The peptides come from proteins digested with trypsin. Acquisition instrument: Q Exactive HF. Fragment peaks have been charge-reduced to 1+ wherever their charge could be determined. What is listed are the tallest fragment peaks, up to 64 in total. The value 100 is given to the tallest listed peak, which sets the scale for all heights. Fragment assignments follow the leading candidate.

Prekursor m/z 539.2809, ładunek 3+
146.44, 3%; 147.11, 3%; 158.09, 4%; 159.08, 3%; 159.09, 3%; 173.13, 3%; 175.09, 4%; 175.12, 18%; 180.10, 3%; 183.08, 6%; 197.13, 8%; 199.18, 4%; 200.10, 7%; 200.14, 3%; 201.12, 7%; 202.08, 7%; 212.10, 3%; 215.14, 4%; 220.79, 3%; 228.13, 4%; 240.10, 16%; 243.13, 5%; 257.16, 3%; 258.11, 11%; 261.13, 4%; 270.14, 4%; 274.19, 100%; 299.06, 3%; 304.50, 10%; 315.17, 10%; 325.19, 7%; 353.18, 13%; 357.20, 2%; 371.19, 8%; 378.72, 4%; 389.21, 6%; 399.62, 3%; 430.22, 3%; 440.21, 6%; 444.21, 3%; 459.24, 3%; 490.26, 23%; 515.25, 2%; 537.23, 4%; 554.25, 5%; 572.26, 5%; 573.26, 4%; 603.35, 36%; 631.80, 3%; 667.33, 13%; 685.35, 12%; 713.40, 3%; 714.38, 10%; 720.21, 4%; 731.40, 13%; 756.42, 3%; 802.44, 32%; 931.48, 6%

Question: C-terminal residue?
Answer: R, arginine.

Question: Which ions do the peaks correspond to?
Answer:
| m/z | ion |
|---|---|
| 158.09 | y1-NH3+ |
| 173.13 | internal IS-CO |
| 175.12 | y1+ |
| 197.13 | internal IT-H2O |
| 200.10 | internal AQ |
| 200.14 | internal NL-CO |
| 201.12 | internal IS |
| 202.08 | internal SN |
| 215.14 | internal IT |
| 228.13 | internal NL |
| 240.10 | b2-H2O+ |
| 243.13 | internal LE |
| 257.16 | y2-NH3+ |
| 258.11 | b2+ |
| 274.19 | y2+ |
| 315.17 | internal ISN |
| 353.18 | b3-H2O+ |
| 357.20 | y6-H2O++ |
| 371.19 | b3+ |
| 389.21 | y3+ |
| 440.21 | b4-H2O+ |
| 490.26 | y4+ |
| 554.25 | b5-H2O+ |
| 572.26 | b5+ |
| 603.35 | y5+ |
| 685.35 | b6+ |
| 714.38 | y6-NH3+ |
| 731.40 | y6+ |
| 802.44 | y7+ |
| 931.48 | y8+ |

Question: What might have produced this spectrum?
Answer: EQISNLEAQITDVR
ID confidence: confident

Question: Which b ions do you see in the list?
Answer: b2, b3, b5 and b6.

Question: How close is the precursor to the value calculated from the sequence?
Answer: The expected m/z is 539.2810, making the error -0.3 ppm.

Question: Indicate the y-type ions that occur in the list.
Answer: y1, y2, y3, y4, y5, y6, y7 and y8.

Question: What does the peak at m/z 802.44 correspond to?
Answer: m/z: 802.44 | Ion: y7+ | Description: the last 7 residues (AQITDVR), charge 1+